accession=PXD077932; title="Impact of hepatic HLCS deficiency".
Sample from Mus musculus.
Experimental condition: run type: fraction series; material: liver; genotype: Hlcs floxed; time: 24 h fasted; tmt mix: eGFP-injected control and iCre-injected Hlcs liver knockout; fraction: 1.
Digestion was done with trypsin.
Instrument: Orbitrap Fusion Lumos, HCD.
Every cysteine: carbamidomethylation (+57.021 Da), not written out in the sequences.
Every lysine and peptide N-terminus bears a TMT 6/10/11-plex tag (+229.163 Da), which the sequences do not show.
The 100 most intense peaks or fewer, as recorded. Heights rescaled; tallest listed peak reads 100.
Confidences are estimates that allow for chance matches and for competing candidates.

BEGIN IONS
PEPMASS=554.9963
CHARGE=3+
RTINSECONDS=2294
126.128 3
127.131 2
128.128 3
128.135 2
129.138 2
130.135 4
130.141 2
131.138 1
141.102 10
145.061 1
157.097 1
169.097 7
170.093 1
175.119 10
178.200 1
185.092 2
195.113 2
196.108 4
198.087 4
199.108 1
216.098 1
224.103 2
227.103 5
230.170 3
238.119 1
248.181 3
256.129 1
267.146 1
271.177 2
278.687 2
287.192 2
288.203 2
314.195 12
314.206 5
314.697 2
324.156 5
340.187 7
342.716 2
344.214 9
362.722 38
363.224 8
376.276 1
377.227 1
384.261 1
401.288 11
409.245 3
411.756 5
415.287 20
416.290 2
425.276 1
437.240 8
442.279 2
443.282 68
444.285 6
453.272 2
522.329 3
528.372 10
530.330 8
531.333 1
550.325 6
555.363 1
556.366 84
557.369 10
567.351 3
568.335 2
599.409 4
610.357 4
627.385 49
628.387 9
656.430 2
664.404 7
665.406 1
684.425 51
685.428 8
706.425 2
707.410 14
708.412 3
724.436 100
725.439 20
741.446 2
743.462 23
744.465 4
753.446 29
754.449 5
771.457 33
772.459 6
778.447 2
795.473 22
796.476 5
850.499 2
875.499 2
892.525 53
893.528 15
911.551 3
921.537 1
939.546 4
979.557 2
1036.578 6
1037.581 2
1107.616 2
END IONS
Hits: {"GGVIAGSPAPPELIR": "99%"}
Modified residues: only the fixed ones; Elemental formula: C72[13C]4H128N19[15N]O21; Calculated mass: 1661.9667 Da; Bonds covered: 14 of 14; From protein: Medium-chain acyl-CoA ligase ACSF2, mitochondrial (Acsf2, Q8VCW8); Observed mass: 1661.967 Da; Residues the ladder does not order: none
Marked peaks: 126.128 = reporter ion, 127.131 = reporter ion, 128.128 = reporter ion, 128.135 = reporter ion, 129.138 = reporter ion, 130.135 = reporter ion, 130.141 = reporter ion, 131.138 = reporter ion, 141.102 = PA-CO internal, 145.061 = GS internal, 157.097 = GV internal, 169.097 = PA internal, 175.119 = y1, 185.092 = SP internal, 195.113 = PP internal, 198.087 = AGS-H2O internal, 199.108 = PE-CO internal, 216.098 = AGS internal, 227.103 = PE internal, 230.170 = cleaved tag, 238.119 = SPA-H2O internal, 256.129 = SPA internal, 271.177 = y2-NH3, 287.192 = b1, 288.203 = y2, 314.195 = y5++, 314.697 = y5++ iso1, 324.156 = PPE internal, 340.187 = PEL internal, 344.214 = b2, 362.722 = y6++, 363.224 = y6++ iso1, 384.261 = y3-NH3, 401.288 = y3, 415.287 = a3, 416.290 = a3 iso1, 437.240 = PPEL internal, 443.282 = b3, 444.285 = b3 iso1, 453.272 = PELI internal, 530.330 = y4, 531.333 = y4 iso1, 550.325 = PPELI internal, 610.357 = y5-NH3, 627.385 = y5, 628.387 = y5 iso1, 656.430 = a6, 684.425 = b6, 685.428 = b6 iso1, 706.425 = y6-H2O, 707.410 = y6-NH3, 708.412 = y6-NH3 iso1, 724.436 = y6, 725.439 = y6 iso1, 743.462 = a7, 744.465 = a7 iso1, 753.446 = b7-H2O, 754.449 = b7-H2O iso1, 771.457 = b7, 772.459 = b7 iso1, 778.447 = y7-NH3, 795.473 = y7, 796.476 = y7 iso1, 850.499 = b8-H2O, 875.499 = y8-NH3, 892.525 = y8, 893.528 = y8 iso1, 911.551 = a9, 921.537 = b9-H2O, 939.546 = b9, 979.557 = y9, 1036.578 = y10, 1037.581 = y10 iso1, 1107.616 = y11